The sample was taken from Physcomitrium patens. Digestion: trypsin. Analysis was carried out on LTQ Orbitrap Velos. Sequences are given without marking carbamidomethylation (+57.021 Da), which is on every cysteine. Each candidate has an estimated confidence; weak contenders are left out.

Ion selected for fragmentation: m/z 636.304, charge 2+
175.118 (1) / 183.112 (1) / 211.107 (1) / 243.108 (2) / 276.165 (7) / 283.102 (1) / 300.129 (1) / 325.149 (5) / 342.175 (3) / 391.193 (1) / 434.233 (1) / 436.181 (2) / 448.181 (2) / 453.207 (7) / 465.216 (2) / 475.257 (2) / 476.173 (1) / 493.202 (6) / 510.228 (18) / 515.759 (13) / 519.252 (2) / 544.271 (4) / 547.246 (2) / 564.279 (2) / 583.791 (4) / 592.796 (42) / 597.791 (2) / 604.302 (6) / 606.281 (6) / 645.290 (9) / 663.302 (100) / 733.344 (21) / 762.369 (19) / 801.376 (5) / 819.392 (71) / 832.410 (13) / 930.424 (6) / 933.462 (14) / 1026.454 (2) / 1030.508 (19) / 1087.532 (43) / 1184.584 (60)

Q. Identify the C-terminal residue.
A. It is arginine (R).

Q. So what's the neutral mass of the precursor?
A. 1270.593 Da, calculated as (m/z − 1.00728) × 2.

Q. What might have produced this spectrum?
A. [Gln->pyro-Glu]-QVNQGVGSQDTR
ID confidence: firm

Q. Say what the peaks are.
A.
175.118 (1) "y_1" / 183.112 (1) "a_2" / 211.107 (1) "b_2" / 243.108 (2) "NQ internal" / 276.165 (7) "y_2" / 283.102 (1) "n/a" / 300.129 (1) "NQG internal" / 325.149 (5) "b_3" / 342.175 (3) "VNQ internal" / 391.193 (1) "y_3" / 434.233 (1) "n/a" / 436.181 (2) "b_4-NH3" / 448.181 (2) "n/a" / 453.207 (7) "b_4" / 465.216 (2) "n/a" / 475.257 (2) "n/a" / 476.173 (1) "n/a" / 493.202 (6) "b_5-NH3" / 510.228 (18) "b_5" / 515.759 (13) "n/a" / 519.252 (2) "y_4" / 544.271 (4) "n/a" / 547.246 (2) "n/a" / 564.279 (2) "n/a" / 583.791 (4) "n/a" / 592.796 (42) "n/a" / 597.791 (2) "n/a" / 604.302 (6) "n/a" / 606.281 (6) "y_5" / 645.290 (9) "y_6-H2O" / 663.302 (100) "y_6" / 733.344 (21) "n/a" / 762.369 (19) "y_7" / 801.376 (5) "y_8-H2O" / 819.392 (71) "y_8" / 832.410 (13) "n/a" / 930.424 (6) "y_9-NH3" / 933.462 (14) "n/a" / 1026.454 (2) "n/a" / 1030.508 (19) "n/a" / 1087.532 (43) "n/a" / 1184.584 (60) "n/a"

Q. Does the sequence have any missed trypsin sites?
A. No.

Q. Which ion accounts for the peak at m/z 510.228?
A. The ion at m/z 510.228 is b_5, corresponding to the first 5 residues (QVNQG), charge 1+.